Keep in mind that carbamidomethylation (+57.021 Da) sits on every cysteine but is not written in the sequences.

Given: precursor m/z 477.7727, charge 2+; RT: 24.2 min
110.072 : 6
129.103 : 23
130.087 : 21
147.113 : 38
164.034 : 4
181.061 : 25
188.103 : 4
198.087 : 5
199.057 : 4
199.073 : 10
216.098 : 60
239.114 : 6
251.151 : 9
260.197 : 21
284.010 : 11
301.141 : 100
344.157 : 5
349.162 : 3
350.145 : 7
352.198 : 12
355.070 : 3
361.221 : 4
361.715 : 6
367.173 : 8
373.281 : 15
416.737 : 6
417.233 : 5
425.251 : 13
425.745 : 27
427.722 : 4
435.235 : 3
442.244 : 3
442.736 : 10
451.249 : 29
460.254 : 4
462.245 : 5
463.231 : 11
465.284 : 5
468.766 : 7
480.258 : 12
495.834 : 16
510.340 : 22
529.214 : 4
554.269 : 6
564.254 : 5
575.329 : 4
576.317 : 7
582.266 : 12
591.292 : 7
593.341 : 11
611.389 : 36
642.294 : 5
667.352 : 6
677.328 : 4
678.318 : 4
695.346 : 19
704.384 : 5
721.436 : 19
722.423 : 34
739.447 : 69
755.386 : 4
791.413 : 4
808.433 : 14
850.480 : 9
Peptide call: SQQTHLLK
Probability correct: 0.99
Chemical formula: C41H71N13O13; Theoretical neutral mass: 953.5294 Da; Mass error: +1.5 ppm; Explained intensity: 66%; Backbone bonds with an ion: 6 of 7; Taxon: Homo sapiens; Neutral mass: 953.531 Da; Order taken from the database: S1-Q2
Peak labels:
m/z 739.447: y6
m/z 216.098: b2
m/z 147.113: y1
m/z 611.389: y5
m/z 722.423: y6-NH3
m/z 425.745: y7-NH3++
m/z 129.103: y1-H2O
m/z 510.340: y4
m/z 130.087: y1-NH3
m/z 260.197: y2
m/z 721.436: y6-H2O
m/z 695.346: b6
m/z 373.281: y3
m/z 808.433: b7
m/z 425.251: y7-H2O++
m/z 480.258: internal QTHL
m/z 352.198: internal THL
m/z 582.266: b5
m/z 199.073: b2-NH3
m/z 251.151: internal HL
m/z 850.480: y7-NH3
m/z 367.173: internal QTH
m/z 468.766: prec-H2O++
m/z 361.715: y6-NH3++
m/z 554.269: a5
m/z 110.072: immonium H
m/z 239.114: internal TH
m/z 667.352: a6
m/z 465.284: internal THLL
m/z 564.254: b5-H2O
m/z 344.157: b3
m/z 198.087: b2-H2O
m/z 188.103: a2
m/z 361.221: y6-H2O++
m/z 791.413: b7-NH3
m/z 678.318: b6-NH3
m/z 349.162: internal QTH-H2O

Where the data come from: organism=Homo sapiens. Method used for fragmentation: HCD.